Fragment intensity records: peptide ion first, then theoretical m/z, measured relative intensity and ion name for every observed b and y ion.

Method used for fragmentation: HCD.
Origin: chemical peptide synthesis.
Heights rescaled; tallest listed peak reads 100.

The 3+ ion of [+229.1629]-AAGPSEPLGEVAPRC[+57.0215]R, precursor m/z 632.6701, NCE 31
  577.809 = 100 y10++
  742.393 = 100 b6
  379.708 = 33 y6++
  798.402 = 24 y15++
  762.883 = 19 y14++
  1138.594 = 19 b10
  301.207 = 14 b1
  429.266 = 14 b3
  613.351 = 14 b5
  642.330 = 14 y11++
  175.119 = 10 y1
  372.244 = 10 b2
  588.303 = 10 y4
  659.341 = 10 y5
  734.372 = 10 y13++
  861.446 = 10 b15++
  944.473 = 10 y8
  294.655 = 5 y4++
  330.174 = 5 y5++
  472.740 = 5 y8++
  758.409 = 5 y6
  781.430 = 5 b14++
  952.530 = 5 b8

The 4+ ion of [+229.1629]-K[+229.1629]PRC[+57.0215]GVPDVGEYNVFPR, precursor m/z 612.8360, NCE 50
  175.119 = 100 y1
  684.895 = 95 b8++
  272.172 = 62 y2
  419.240 = 36 y3
  456.932 = 35 b8+++
  632.352 = 35 y5
  529.321 = 31 b5++
  587.428 = 30 b1
  518.309 = 26 y4
  795.415 = 19 y6
  420.795 = 16 b3++
  294.218 = 12 b1++
  578.855 = 12 b6++
  981.479 = 12 y8
  353.216 = 10 b5+++
  606.331 = 9 b12+++
  762.940 = 8 b10++
  280.866 = 6 b3+++
  627.381 = 6 b7++
  734.429 = 5 b9++
  827.461 = 5 b11++
  500.810 = 4 b4++
  1080.547 = 4 y9

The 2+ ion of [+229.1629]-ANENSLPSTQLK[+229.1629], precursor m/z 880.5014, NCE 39
  902.551 = 100 y6
  745.368 = 99 b5
  376.276 = 79 y1
  858.452 = 59 b6
  658.336 = 54 b4
  301.207 = 40 b1
  544.293 = 40 b3
  489.360 = 39 y2
  415.250 = 32 b2
  617.418 = 19 y3
  805.498 = 11 y5
  1102.667 = 7 y8
  1015.635 = 6 y7
  1042.537 = 5 b8
  1271.643 = 4 b10
  673.380 = 3 y10++
  1143.584 = 3 b9
  1216.710 = 3 y9

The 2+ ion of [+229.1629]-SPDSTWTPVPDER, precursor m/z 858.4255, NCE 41
  304.162 = 100 y2
  175.119 = 39 y1
  317.202 = 31 b1
  529.282 = 27 b3
  717.362 = 16 b5
  712.362 = 14 y6
  516.241 = 13 y4
  616.314 = 9 b4
  1187.569 = 9 y10
  903.441 = 7 b6
  1004.489 = 6 b7
  813.410 = 5 y7
  1399.649 = 4 y12
  999.489 = 3 y8
  419.188 = 2 y3
  615.310 = 2 y5
  1100.537 = 2 y9
  1101.541 = 1 b8

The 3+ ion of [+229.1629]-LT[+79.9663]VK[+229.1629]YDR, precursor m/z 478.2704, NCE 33
  175.119 = 100 y1
  455.271 = 87 y5++
  629.846 = 31 b6++
  405.737 = 17 y4++
  490.801 = 16 b4++
  343.254 = 11 b1
  572.333 = 9 b5++
  453.209 = 7 y3
  524.268 = 6 b2
  290.146 = 5 y2

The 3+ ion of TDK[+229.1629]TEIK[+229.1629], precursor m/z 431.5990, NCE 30
  489.360 = 100 y2
  376.276 = 83 y1
  574.340 = 27 b3
  618.402 = 23 y3
  538.858 = 21 y5++
  217.082 = 19 b2
  287.674 = 12 b3++
  804.430 = 11 b5
  596.371 = 8 y6++
  719.450 = 8 y4
  675.387 = 7 b4
  338.197 = 3 b4++
  402.719 = 2 b5++
  245.184 = 1 y2++

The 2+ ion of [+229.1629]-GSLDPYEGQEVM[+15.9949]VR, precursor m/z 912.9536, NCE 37
  602.335 = 100 b4
  374.224 = 16 b2
  175.119 = 15 y1
  487.308 = 10 b3
  287.192 = 8 b1
  862.451 = 7 b6
  991.493 = 7 b7
  274.187 = 5 y2
  1305.616 = 4 b10
  699.387 = 3 b5
  1048.515 = 3 b8
  1176.573 = 3 b9
  1223.573 = 3 y10
  520.291 = 1 y4
  1404.684 = 1 b11

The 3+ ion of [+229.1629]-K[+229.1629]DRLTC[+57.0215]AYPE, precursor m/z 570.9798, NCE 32
  245.113 = 100 y2
  733.913 = 53 b8++
  652.381 = 48 b7++
  616.863 = 6 b6++
  408.177 = 3 y3
  148.060 = 2 y1
  351.731 = 2 b2++
  429.782 = 1 b3++
  702.455 = 1 b2

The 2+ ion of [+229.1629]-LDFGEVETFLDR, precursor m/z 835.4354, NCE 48
  175.119 = 100 y1
  458.281 = 65 b2
  791.414 = 54 b5
  343.254 = 22 b1
  662.371 = 19 b4
  605.350 = 12 b3
  651.346 = 11 y5
  890.482 = 10 b6
  290.146 = 9 y2
  1019.525 = 7 b7
  1212.589 = 7 y10
  550.298 = 6 y4
  403.230 = 5 y3
  879.457 = 4 y7
  533.264 = 3 y9++
  780.389 = 2 y6
  1065.521 = 2 y9
  1120.572 = 2 b8